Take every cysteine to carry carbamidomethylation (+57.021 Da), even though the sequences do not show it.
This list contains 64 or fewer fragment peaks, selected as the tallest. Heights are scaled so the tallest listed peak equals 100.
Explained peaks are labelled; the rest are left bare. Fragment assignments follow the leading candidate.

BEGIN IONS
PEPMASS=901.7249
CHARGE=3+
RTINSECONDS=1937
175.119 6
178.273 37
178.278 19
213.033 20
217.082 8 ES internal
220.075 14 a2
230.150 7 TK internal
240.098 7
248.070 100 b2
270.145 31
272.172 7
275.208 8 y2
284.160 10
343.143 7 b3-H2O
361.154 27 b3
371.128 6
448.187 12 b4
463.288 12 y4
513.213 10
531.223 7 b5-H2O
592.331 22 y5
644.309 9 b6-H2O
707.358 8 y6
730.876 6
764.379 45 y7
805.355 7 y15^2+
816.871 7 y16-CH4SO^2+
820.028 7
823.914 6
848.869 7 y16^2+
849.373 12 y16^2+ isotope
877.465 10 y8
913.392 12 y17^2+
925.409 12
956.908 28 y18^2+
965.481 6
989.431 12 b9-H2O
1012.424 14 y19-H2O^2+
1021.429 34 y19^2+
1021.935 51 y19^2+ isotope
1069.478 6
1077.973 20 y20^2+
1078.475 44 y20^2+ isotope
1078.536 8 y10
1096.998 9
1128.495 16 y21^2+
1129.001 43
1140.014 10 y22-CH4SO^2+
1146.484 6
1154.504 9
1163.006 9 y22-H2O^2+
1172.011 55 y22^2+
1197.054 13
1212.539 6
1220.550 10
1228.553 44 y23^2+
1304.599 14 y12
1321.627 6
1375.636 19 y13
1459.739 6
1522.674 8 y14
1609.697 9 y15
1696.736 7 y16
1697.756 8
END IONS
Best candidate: SCLSTIESESSM(ox)AN(-nh3)ESNIGDESTKK
Estimated confidence: moderate
Observed mass: 2702.153 Da

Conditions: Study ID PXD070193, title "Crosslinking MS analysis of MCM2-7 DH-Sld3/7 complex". Organism of origin: Saccharomyces cerevisiae. Crosslinking mass spectrometry was used to check the 3D organisation of the phosphorylated MCM2-7 double hexamer bound to Sld3-Sld7, especially the flexible Sld3/7 regions, in support of cryo-EM models. A single BS3-crosslinked preparation was digested and fractionated by size exclusion chromatography, and each fraction was analysed by LC-MS/MS, with some fractions injected twice. Recorded for this sample: run type: fraction series; material: purified MCM2-7 double hexamer-Sld3/Sld7 protein complex; treatment: BS3 crosslinking; dose: 5 mM BS3; extract: tryptic peptides, size exclusion enriched crosslinked peptides; fraction: SEC fraction 8. Proteolysis: trypsin. Mass spectrometer: Orbitrap Fusion Lumos.